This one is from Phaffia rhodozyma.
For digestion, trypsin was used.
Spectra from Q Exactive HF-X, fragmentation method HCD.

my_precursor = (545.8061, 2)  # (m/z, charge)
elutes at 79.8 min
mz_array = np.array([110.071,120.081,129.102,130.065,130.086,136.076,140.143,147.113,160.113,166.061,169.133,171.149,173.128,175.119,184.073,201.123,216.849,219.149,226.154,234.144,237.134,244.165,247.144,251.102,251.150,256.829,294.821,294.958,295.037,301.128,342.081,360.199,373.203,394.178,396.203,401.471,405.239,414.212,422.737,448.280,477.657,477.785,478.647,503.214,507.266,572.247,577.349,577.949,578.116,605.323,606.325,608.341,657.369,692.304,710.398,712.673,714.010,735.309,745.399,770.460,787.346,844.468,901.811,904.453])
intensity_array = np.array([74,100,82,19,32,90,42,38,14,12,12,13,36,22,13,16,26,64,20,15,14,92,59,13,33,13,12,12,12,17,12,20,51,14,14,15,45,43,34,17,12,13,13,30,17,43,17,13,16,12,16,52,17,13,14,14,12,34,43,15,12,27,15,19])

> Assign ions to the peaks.
147.113 [y1 +K] | 234.144 [y2 +S] | 608.341 [y6] | 745.399 [y7 +H] | 373.203 [y7^2] | 844.468 [y8 +V] | 422.737 [y8^2] | 247.144 [b2 +FV] | 710.398 [b7] | 129.102 [y1-H2O] | 130.086 [y1-NH3] | 219.149 [a2] | 110.071 [immonium H] | 120.081 [immonium F]

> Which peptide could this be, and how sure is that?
{"FVVHGGLFSK": "very high, 99%"}

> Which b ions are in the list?
b2 and b7.

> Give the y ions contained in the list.
y1, y2, y6, y7 and y8.

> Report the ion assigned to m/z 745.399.
m/z: 745.399 | Ion: y7 | Description: the last 7 residues (HGGLFSK), charge 1+

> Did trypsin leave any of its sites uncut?
No site was missed.